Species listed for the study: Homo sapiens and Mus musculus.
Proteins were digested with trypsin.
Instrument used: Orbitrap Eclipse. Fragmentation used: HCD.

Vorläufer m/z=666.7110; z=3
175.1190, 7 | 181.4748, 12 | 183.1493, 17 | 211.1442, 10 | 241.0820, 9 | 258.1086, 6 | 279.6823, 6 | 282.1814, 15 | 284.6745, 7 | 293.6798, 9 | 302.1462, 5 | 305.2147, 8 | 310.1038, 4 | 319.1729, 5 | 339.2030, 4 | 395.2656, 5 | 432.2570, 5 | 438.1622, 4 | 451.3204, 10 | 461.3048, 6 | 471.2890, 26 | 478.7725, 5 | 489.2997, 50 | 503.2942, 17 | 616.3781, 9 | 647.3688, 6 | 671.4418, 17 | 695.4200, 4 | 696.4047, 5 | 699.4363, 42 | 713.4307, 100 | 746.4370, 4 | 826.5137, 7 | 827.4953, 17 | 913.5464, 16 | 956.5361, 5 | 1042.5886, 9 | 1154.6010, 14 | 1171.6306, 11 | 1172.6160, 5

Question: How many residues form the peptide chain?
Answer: 16 residues.

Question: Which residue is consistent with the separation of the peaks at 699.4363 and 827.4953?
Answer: A difference of 128.0590 is observed; it matches glutamine (Q), residue mass 128.0586.

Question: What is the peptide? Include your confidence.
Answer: (+304.21)-PSPIQEESIPIALSGR (very strong)

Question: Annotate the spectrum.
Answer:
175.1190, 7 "y_1" | 181.4748, 12 "unknown" | 183.1493, 17 "internal PI-CO" | 211.1442, 10 "internal PI" | 241.0820, 9 "unknown" | 258.1086, 6 "internal QE" | 279.6823, 6 "unknown" | 282.1814, 15 "internal PIA" | 284.6745, 7 "unknown" | 293.6798, 9 "unknown" | 302.1462, 5 "y_3-NH3" | 305.2147, 8 "cleaved tag" | 310.1038, 4 "unknown" | 319.1729, 5 "y_3" | 339.2030, 4 "internal PIQ" | 395.2656, 5 "internal IPIA" | 432.2570, 5 "y_4" | 438.1622, 4 "unknown" | 451.3204, 10 "unknown" | 461.3048, 6 "a_2" | 471.2890, 26 "b_2-H2O" | 478.7725, 5 "unknown" | 489.2997, 50 "b_2" | 503.2942, 17 "y_5" | 616.3781, 9 "y_6" | 647.3688, 6 "unknown" | 671.4418, 17 "a_4" | 695.4200, 4 "y_7-H2O" | 696.4047, 5 "y_7-NH3" | 699.4363, 42 "b_4" | 713.4307, 100 "y_7" | 746.4370, 4 "unknown" | 826.5137, 7 "y_8" | 827.4953, 17 "b_5" | 913.5464, 16 "y_9" | 956.5361, 5 "b_6" | 1042.5886, 9 "y_10" | 1154.6010, 14 "b_8-H2O" | 1171.6306, 11 "y_11" | 1172.6160, 5 "b_8"

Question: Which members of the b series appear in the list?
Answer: b2, b4, b5, b6 and b8.

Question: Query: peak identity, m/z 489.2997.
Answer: The ion b_2 accounts for m/z 489.2997: the first 2 residues (PS), charge 1+.

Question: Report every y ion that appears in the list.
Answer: y1, y3, y4, y5, y6, y7, y8, y9, y10 and y11.

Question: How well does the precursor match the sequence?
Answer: A theoretical m/z of 666.7112 puts the error at -0.3 ppm.